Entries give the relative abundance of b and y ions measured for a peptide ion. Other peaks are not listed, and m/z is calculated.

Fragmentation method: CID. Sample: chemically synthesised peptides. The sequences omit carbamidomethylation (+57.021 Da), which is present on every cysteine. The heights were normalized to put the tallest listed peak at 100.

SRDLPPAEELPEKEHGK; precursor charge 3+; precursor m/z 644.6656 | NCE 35
204.134,3% [y2]  235.622,1% [y4 2+]  244.140,5% [b2]  285.156,5% [b5 2+]
299.669,3% [y5 2+]  333.682,5% [b6 2+]  341.193,10% [y3]  359.167,8% [b3]
364.190,2% [y6 2+]  369.201,8% [b7 2+]  412.717,28% [y7 2+]  433.722,23% [b8 2+]
469.259,39% [y8 2+]  470.236,11% [y4]  472.251,34% [b4]  498.243,50% [b9 2+]
533.780,9% [y9 2+]  569.304,14% [b5]  598.301,16% [y10 2+]  598.331,16% [y5]
603.312,6% [b11 2+]  633.820,20% [y11 2+]  666.357,2% [b6]  682.346,3% [y12 2+]
727.373,15% [y6]  730.873,13% [y13 2+]  731.880,33% [b13 2+]  737.394,15% [b7]
787.415,13% [y14 2+]  796.402,21% [b14 2+]  824.426,100% [y7]  844.928,25% [y15 2+]
864.931,24% [b15 2+]  866.437,28% [b8]  893.442,15% [b16 2+]  937.510,6% [y8]
995.479,52% [b9]  1066.553,4% [y9]  1108.563,24% [b10]  1195.595,1% [y10]
1205.616,1% [b11]  1266.632,1% [y11]  1334.659,2% [b12]  1363.685,1% [y12]
1462.754,1% [b13]  1591.796,1% [b14]

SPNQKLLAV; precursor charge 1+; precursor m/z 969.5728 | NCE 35
299.135,5% [b3]  302.207,1% [y3]  415.292,2% [y4]  427.194,27% [b4]
543.386,14% [y5]  555.289,46% [b5]  668.373,72% [b6]  671.445,10% [y6]
781.457,90% [b7]  785.488,36% [y7]  852.494,100% [b8]  882.541,3% [y8]

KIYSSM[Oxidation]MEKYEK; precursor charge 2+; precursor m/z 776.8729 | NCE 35
242.186,2% [b2]  276.155,5% [y2]  363.678,1% [b6 2+]  405.250,4% [b3]
414.202,1% [y6 2+]  429.198,1% [b7 2+]  439.219,17% [y3]  487.720,1% [y7 2+]
492.282,3% [b4]  531.236,2% [y8 2+]  557.767,2% [b9 2+]  567.314,20% [y4]
574.752,3% [y9 2+]  579.314,3% [b5]  639.299,7% [b10 2+]  656.283,50% [y10 2+]
696.356,7% [y5]  703.820,36% [b11 2+]  712.825,100% [y11 2+]  726.349,6% [b6]
827.397,7% [y6]  857.390,4% [b7]  974.432,5% [y7]  986.432,19% [b8]
1061.464,10% [y8]  1114.527,17% [b9]  1148.496,24% [y9]  1277.590,9% [b10]
1311.560,33% [y10]  1406.633,11% [b11]  1424.644,9% [y11]

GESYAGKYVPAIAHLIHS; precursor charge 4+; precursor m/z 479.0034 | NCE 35
187.071,30% [b2]  226.462,1% [y6 3+]  235.142,5% [y4 2+]  243.109,11% [y2]
264.157,1% [y7 3+]  274.103,3% [b3]  287.836,1% [y8 3+]  303.672,6% [y5 2+]
320.187,100% [y9 3+]  339.190,5% [y6 2+]  347.164,1% [b7 2+]  353.210,11% [y10 3+]
356.193,8% [y3]  395.732,18% [y7 2+]  407.564,4% [y11 3+]  428.695,10% [b8 2+]
431.251,17% [y8 2+]  437.167,3% [b4]  450.263,2% [y12 3+]  469.270,30% [y13 3+]
469.277,30% [y4]  479.777,4% [y9 2+]  492.949,21% [y14 3+]  508.204,3% [b5]
526.756,1% [b10 2+]  529.311,11% [y10 2+]  557.635,4% [b16 3+]  562.275,1% [b11 2+]
565.225,3% [b6]  603.321,22% [b17 3+]  606.336,24% [y5]  610.843,14% [y11 2+]
618.817,5% [b12 2+]  619.328,8% [y17 3+]  654.335,1% [b13 2+]  677.373,28% [y6]
693.320,5% [b7]  703.401,1% [y13 2+]  738.920,2% [y14 2+]  779.407,1% [b15 2+]
790.457,19% [y7]  820.451,2% [y15 2+]  835.949,1% [b16 2+]  856.384,24% [b8]
861.494,5% [y8]  928.489,1% [y17 2+]  955.452,11% [b9]  958.547,1% [y9]

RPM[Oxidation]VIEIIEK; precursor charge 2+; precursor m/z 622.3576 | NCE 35
254.161,4% [b2]  276.155,23% [y2]  307.178,1% [b5 2+]  316.187,1% [y5 2+]
371.699,6% [b6 2+]  372.729,1% [y6 2+]  389.239,15% [y3]  401.197,1% [b3]
422.263,1% [y7 2+]  428.241,10% [b7 2+]  484.784,3% [b8 2+]  500.265,10% [b4]
502.324,36% [y4]  544.307,5% [y9 2+]  549.305,4% [b9 2+]  613.349,53% [b5]
631.366,2% [y5]  742.392,79% [b6]  744.450,3% [y6]  843.519,1% [y7]
855.476,80% [b7]  968.560,100% [b8]  990.554,2% [y8]  1087.607,5% [y9]
1097.602,66% [b9]

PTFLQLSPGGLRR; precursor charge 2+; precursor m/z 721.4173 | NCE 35
328.204,35% [y6 2+]  331.220,3% [y2]  346.176,29% [b3]  428.262,5% [y8 2+]
444.304,3% [y3]  459.260,26% [b4]  492.291,12% [y9 2+]  501.326,8% [y4]
548.833,17% [y10 2+]  558.347,8% [y5]  587.319,44% [b5]  622.367,50% [y11 2+]
634.362,10% [b12 2+]  655.400,66% [y6]  672.891,40% [y12 2+]  700.403,100% [b6]
742.432,41% [y7]  787.435,23% [b7]  855.516,26% [y8]  884.488,6% [b8]
941.509,8% [b9]  983.574,13% [y9]  998.531,4% [b10]  1096.659,7% [y10]
1111.615,9% [b11]  1243.727,9% [y11]  1267.716,67% [b12]  1344.775,1% [y12]

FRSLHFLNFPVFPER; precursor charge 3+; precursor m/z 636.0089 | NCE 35
201.111,1% [y3 2+]  252.650,1% [b4 2+]  274.645,1% [y4 2+]  304.162,1% [y2]
304.177,1% [b2]  321.180,9% [b5 2+]  324.179,1% [y5 2+]  372.706,15% [y6 2+]
391.209,1% [b3]  394.714,23% [b6 2+]  401.214,12% [y3]  446.240,7% [y7 2+]
451.256,26% [b7 2+]  503.261,1% [y8 2+]  504.293,3% [b4]  508.277,39% [b8 2+]
548.283,18% [y4]  559.803,8% [y9 2+]  581.811,59% [b9 2+]  630.338,2% [b10 2+]
641.352,11% [b5]  647.351,11% [y5]  679.872,7% [b11 2+]  701.867,1% [y11 2+]
744.404,100% [y6]  753.406,7% [b12 2+]  758.409,1% [y12 2+]  788.420,5% [b6]
801.925,1% [y13 2+]  801.933,1% [b13 2+]  866.454,3% [b14 2+]  879.976,1% [y14 2+]
891.472,13% [y7]  901.504,4% [b7]  1005.515,18% [y8]  1015.547,4% [b8]
1118.599,3% [y9]  1162.616,10% [b9]  1265.668,1% [y10]  1358.737,1% [b11]
1505.805,1% [b12]

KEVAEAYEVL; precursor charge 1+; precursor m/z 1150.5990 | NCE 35
357.213,1% [b3]  428.250,2% [b4]  523.276,1% [y4]  557.293,6% [b5]
594.313,1% [y5]  628.330,8% [b6]  723.356,1% [y6]  791.393,16% [b7]
794.393,1% [y7]  893.461,1% [y8]  920.436,35% [b8]  1019.504,100% [b9]
1022.504,1% [y9]